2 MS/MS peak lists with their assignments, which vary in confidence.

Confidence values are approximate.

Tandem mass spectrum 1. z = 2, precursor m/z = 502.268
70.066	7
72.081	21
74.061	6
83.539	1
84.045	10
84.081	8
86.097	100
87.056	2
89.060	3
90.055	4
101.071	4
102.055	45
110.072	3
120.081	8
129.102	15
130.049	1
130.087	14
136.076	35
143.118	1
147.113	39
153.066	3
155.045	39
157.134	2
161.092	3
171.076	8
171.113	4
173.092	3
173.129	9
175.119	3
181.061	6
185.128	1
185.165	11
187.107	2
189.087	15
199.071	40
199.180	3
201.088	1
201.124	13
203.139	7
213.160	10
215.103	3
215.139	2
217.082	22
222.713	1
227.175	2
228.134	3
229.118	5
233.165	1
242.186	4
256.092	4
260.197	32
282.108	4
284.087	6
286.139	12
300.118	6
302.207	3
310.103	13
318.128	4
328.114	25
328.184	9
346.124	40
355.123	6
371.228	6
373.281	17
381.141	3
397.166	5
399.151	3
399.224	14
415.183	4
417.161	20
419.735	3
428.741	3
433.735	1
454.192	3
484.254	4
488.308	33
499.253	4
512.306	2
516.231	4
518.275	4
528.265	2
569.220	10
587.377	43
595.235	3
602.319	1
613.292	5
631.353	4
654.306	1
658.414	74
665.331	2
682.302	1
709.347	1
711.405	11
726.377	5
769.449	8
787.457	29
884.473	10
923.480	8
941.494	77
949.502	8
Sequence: [+27.9949]-TSEAVDILK (medium); else TS[+27.9949]EAVDILK (very low)
The peaks do not settle the modification site.
Peak identities for the leading candidate: y(1) +K 147.11; y(2) +L 260.20; y(3) +I 373.28; y(4) +D 488.31; y(5) +V 587.38; y(6) +A 658.41; y(7) +E 787.46; b(1) +[+27.9949]-T 130.05; b(2) +S 217.08; b(3) +E 346.12; b(4) +A 417.16; b(5) +V 516.23; y(1)-H2O 129.10; y(1)-NH3 130.09; y(2)-H2O 242.19; y(7)-H2O 769.45; y(8)-H2O 2+ 428.74; b(2)-H2O 199.07; b(3)-H2O 328.11; b(4)-H2O 399.15; a(1) 102.06; a(2) 189.09; a(3) 318.13; internal AV-CO 143.12; internal AV 171.11; internal EA-CO 173.09; internal VD-CO 187.11; internal IL-CO 199.18; internal EA 201.09; internal DI-CO 201.12; internal VD 215.10; internal IL 227.18; internal DI 229.12; internal AVD 286.14; internal VDI 328.18; internal AVDI 399.22; internal EAVD 415.18; immonium V 72.08; immonium T 74.06; immonium E-H2O 84.05; immonium K-NH3 84.08; immonium L/I 86.10

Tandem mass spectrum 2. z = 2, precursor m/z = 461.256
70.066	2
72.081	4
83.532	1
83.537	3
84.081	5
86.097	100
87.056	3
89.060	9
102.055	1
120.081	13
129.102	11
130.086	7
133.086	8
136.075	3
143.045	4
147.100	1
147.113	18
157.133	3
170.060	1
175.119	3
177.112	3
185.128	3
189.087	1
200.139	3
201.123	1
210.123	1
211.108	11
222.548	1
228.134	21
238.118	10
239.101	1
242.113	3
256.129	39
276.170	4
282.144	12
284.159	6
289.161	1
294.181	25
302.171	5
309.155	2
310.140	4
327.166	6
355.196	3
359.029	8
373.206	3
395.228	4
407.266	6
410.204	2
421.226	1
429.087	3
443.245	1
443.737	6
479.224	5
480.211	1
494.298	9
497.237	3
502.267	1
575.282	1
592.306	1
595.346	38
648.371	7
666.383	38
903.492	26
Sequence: [+27.9949]-NLATSLFK (low)
Peak identities: y(1) +K 147.11; y(2) +F 294.18; y(3) +L 407.27; y(4) +S 494.30; y(5) +T 595.35; y(6) +A 666.38; b(1) +[+27.9949]-N 143.05; b(2) +L 256.13; b(3) +A 327.17; y(1)-H2O 129.10; y(1)-NH3 130.09; y(2)-H2O 276.17; y(6)-H2O 648.37; b(2)-H2O 238.12; b(2)-NH3 239.10; b(3)-H2O 309.16; b(3)-NH3 310.14; b(4)-H2O 410.20; b(5)-H2O 497.24; a(2) 228.13; internal LA-CO 157.13; internal LA 185.13; internal TS 189.09; internal SL 201.12; internal TSL-H2O 284.16; internal TSL 302.17; internal LATS 373.21; immonium K-NH3 84.08; immonium L/I 86.10; immonium N 87.06; immonium F 120.08

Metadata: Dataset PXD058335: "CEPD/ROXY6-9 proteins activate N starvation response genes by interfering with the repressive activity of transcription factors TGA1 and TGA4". The sample was sourced from Arabidopsis thaliana. Digestion was done with trypsin. Spectra from Q Exactive HF. Note that fragments of known charge are reported as if singly charged.